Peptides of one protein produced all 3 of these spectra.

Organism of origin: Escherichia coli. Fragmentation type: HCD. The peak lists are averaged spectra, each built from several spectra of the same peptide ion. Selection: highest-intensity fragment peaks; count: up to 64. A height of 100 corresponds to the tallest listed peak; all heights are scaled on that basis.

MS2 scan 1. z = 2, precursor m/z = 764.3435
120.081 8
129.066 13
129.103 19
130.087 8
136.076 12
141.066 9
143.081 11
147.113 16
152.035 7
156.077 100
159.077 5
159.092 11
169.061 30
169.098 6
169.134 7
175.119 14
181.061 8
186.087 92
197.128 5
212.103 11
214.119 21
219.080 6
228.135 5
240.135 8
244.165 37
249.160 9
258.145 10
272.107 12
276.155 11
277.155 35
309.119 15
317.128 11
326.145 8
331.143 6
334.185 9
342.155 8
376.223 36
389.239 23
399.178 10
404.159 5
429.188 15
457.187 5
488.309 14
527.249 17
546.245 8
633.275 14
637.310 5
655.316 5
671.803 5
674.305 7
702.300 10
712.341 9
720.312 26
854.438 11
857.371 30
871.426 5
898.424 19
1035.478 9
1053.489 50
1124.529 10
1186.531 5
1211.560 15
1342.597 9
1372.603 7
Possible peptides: {"GQMSAPVHSSFGWH": "high, 99%"}
Peak identities:
- immonium F, 120.081
- int. SA-H2O, 141.066
- y1, 156.077
- int. SA, 159.077
- immonium W, 159.092
- b2-NH3, 169.061
- int. AP, 169.098
- int. PV-CO, 169.134
- b2, 186.087
- int. PV, 197.128
- int. MS, 219.080
- b3, 317.128
- int. PVH, 334.185
- y2, 342.155
- y3, 399.178
- b4, 404.159
- y7(2+), 429.188
- b5-H2O, 457.187
- y9(2+), 527.249
- y4, 546.245
- y5, 633.275
- int. PVHSSF, 655.316
- y12(2+), 671.803
- y6-H2O, 702.300
- y6, 720.312
- y7, 857.371
- y9-H2O, 1035.478
- y9, 1053.489
- y10, 1124.529
- b12, 1186.531
- y11, 1211.560
- y12, 1342.597
- b13, 1372.603

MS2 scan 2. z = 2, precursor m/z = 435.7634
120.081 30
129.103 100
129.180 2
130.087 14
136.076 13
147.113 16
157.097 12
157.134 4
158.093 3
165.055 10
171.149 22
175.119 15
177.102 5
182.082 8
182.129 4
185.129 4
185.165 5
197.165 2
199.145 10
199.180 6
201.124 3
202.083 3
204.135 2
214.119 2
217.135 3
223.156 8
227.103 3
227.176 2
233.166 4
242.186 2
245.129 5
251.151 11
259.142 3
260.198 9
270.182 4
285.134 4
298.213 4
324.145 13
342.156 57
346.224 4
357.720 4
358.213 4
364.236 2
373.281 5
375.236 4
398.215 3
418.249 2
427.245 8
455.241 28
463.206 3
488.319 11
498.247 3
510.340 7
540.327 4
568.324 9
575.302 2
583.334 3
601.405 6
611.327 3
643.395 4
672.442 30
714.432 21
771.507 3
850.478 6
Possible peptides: {"GVGFHILK": "high, 99%"}
Peak identities:
- immonium F, 120.081
- a2, 129.103
- y1-NH3, 130.087
- y1, 147.113
- b2, 157.097
- b3, 214.119
- y2-H2O, 242.186
- y2, 260.198
- int. GFH, 342.156
- y6(2+), 357.720
- int. HIL, 364.236
- y3, 373.281
- int. FHI, 398.215
- int. GFHI, 455.241
- b5, 498.247
- y4, 510.340
- a6, 583.334
- b6, 611.327
- y6, 714.432

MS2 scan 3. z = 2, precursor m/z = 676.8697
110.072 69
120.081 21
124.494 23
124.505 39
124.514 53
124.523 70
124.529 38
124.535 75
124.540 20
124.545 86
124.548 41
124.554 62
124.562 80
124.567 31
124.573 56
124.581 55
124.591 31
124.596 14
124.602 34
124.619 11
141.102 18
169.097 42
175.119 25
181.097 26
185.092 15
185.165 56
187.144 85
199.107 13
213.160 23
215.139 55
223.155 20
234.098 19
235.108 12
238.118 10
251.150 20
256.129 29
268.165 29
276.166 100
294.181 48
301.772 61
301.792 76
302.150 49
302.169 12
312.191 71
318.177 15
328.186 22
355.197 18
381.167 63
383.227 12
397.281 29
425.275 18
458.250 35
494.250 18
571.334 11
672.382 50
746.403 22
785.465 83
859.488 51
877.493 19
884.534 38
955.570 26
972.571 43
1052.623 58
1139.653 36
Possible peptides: {"GWHLIELLDTR": "high, 99%"}
Peak identities:
- immonium H, 110.072
- y1, 175.119
- y2, 276.166
- b3, 381.167
- b4, 494.250
- y6, 746.403
- y7, 859.488
- y8, 972.571

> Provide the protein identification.
Chaperone SurA (surA, P0ABZ6).

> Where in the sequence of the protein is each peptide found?
GVGFHILK (262-269), GQMSAPVHSSFGWH (363-376), GWHLIELLDTR (374-384).

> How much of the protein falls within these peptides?
The protein has 428 residues and they cover 30 of them (7%).